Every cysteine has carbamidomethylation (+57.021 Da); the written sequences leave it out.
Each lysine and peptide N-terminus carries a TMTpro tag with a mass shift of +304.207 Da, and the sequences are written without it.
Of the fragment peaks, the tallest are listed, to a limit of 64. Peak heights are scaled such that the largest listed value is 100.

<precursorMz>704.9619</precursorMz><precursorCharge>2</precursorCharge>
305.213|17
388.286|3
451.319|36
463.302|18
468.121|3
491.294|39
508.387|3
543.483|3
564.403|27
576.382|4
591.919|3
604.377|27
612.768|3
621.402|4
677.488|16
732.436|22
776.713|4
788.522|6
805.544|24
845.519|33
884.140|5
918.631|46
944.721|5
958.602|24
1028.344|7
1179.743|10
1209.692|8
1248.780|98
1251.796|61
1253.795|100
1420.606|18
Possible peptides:
  WLAGLLK: 98%
PTMs: only the fixed ones
Protein match: Lengsin (LGSN, Q5TDP6)
Neutral mass: 1407.909 Da
Order not fixed by the main ion series: A3-G4
Assigned peaks: 305.213 is cleaved tag | 451.319 is y1 | 463.302 is a1 | 491.294 is b1 | 564.403 is y2 | 576.382 is a2 | 604.377 is b2 | 677.488 is y3 | 732.436 is b4 | 788.522 is y5-NH3 | 805.544 is y5 | 845.519 is b5 | 918.631 is y6 | 958.602 is b6

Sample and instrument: Source organism: Homo sapiens. The study asks how cancer-associated fibroblasts make EML4-ALK-driven non-small cell lung cancer cells resistant to ALK kinase inhibitors. Cell-type-specific labelling with amino acid precursors (CTAP) was combined with TMTpro 16-plex expression proteomics to compare cancer cells in monoculture and in coculture with fibroblasts, treated with vehicle (DMSO) or an ALK inhibitor, with 4 replicates each. All runs here are high-pH fractions of one multiplexed pool. Urea lysis, reduction/alkylation, Lys-C digestion, TMTpro 16-plex labelling, pooling, high-pH reversed-phase fractionation into 24 concatenated fractions; nanoLC C18 120-min gradient, Q Exactive HF-X, top-20 DDA. Experimental condition: run type: fraction series; extract: whole proteome (no phospho-enrichment); tmt channels: vehicle (DMSO) or ALK inhibitor (AL1), monoculture or coculture with fibroblasts, 4 replicates each; fraction: 12.